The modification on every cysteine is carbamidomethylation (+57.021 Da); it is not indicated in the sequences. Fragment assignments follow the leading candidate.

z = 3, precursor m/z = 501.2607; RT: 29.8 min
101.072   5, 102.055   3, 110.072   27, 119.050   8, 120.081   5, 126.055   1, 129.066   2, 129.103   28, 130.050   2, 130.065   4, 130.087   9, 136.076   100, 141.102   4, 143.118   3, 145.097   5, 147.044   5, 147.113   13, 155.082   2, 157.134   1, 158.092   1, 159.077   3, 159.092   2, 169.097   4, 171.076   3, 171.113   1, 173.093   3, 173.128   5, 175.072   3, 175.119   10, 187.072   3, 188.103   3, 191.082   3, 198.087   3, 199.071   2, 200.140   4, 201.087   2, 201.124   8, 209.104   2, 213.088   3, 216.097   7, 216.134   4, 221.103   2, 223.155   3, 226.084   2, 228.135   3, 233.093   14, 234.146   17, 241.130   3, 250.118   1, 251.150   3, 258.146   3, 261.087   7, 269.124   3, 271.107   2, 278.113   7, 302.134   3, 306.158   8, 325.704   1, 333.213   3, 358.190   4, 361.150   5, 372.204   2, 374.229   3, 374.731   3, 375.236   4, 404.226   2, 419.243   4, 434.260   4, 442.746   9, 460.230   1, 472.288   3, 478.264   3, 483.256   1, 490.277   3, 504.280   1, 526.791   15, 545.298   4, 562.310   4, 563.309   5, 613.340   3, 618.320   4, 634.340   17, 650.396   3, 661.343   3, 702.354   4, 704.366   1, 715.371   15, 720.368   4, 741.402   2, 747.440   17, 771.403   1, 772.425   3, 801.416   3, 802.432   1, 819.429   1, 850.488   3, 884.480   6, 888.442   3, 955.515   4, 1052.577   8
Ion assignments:
y1 +K	147.113
y2 +S	234.146
y3 +V	333.213
y4 +T	434.260
y5 +E	563.309
y6 +A	634.340
y8 +HI	884.480
y8(2+)	442.746
y9 +A	955.515
y9(2+)	478.264
y10 +P	1052.577
y10(2+)	526.791
y11(2+) +A	562.310
b2 +YN	278.113
y1-18	129.103
y1-17	130.087
y2-18	216.134
y5-18	545.298
y13-17(2+)	661.343
b2-17	261.087
b3-18	361.150
a2	250.118
int AP-28	141.102
int TA-28	145.097
int TA-18	155.082
int AP	169.097
int TA	173.093
int TV-28	173.128
int NT-28	188.103
int NT-18	198.087
int AE	201.087
int TV	201.124
int AH	209.104
int NT	216.097
int HI-28	223.155
int HI	251.150
int AET	302.134
int PAH	306.158
int PAHI	419.243
int PAHIA	490.277
E immonium	102.055
H immonium	110.072
Y immonium	136.076
Suggested sequence: YNTAPAHIAETVSK
Probability correct: 0.99
Modified residues: none | Theoretical neutral mass: 1500.7573 Da | Precursor mass error: +2.0 ppm | Share of listed intensity explained: 65% | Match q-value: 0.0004

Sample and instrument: Enzyme used for proteolysis: trypsin. Acquisition: HCD on Q Exactive HF.